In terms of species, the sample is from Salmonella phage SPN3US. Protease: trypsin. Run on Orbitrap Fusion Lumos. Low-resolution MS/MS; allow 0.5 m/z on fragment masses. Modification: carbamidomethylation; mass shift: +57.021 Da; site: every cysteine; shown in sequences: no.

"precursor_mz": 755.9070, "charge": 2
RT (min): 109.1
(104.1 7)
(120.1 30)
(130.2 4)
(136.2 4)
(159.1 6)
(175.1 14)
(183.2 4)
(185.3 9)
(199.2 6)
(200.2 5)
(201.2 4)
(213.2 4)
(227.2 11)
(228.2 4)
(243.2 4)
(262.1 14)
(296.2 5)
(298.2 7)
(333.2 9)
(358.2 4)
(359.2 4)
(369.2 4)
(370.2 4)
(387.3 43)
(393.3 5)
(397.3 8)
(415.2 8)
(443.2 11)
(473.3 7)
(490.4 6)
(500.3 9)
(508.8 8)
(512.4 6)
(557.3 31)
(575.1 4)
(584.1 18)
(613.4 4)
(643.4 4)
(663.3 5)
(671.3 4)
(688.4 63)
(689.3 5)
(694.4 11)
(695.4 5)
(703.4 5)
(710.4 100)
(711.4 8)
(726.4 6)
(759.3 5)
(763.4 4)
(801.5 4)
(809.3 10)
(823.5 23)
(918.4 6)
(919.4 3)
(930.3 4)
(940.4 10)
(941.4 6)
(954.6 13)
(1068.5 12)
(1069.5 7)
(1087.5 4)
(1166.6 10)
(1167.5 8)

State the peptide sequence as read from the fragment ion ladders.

The neutral mass calculated from the precursor m/z 755.9070 and charge 2+ is 1509.799 Da.

y-ion ladder, read starting at the C-terminus, from H2O plus a proton (19.018):
y1 175.1: +156.1 = R
y3 387.3: +212.2 = a gap (could be D + P, or L/I + V, in either order)
y4 500.3: +113.0 = L/I
y5 613.4: +113.1 = L/I
y6 710.4: +97.0 = P
y7 823.5: +113.1 = L/I
y8 954.6: +131.1 = M
y9 1068.5: +113.9 = N
Remaining mass between the last y ion and MH+: 442.3 = a gap (residues unknown)

For the b series, read from the N-terminus and start from a proton (1.007):
b? 296.2: +295.2 = a gap (residues unknown)
b? 443.2: +147.0 = F
b? 557.3: +114.1 = N
b? 688.4: +131.1 = M
b? 801.5: +113.1 = L/I

Combined: <gap 295.2>FNMLPLL<gap 212.2>R. These steps give only the mass of each gap. I and L are not distinguished.

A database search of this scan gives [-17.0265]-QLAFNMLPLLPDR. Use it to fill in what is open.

Gap 295.2 -> [-17.0265]-QLA (295.153)
Gap 212.2 -> PD (212.080)
Calculated mass 1509.801 Da; observed 1509.799 Da.

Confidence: near certain, 99%
What each peak is:
175.1,y1
387.3,y3
500.3,y4
613.4,y5
710.4,y6
823.5,y7
954.6,y8
1068.5,y9
296.2,b3
443.2,b4
557.3,b5
688.4,b6
801.5,b7
369.2,y3-H2O
370.2,y3-NH3
671.3,b6-NH3
415.2,a4
104.1,immonium M
120.1,immonium F
689.3,b6 isotope
711.4,y6 isotope
1069.5,y9 isotope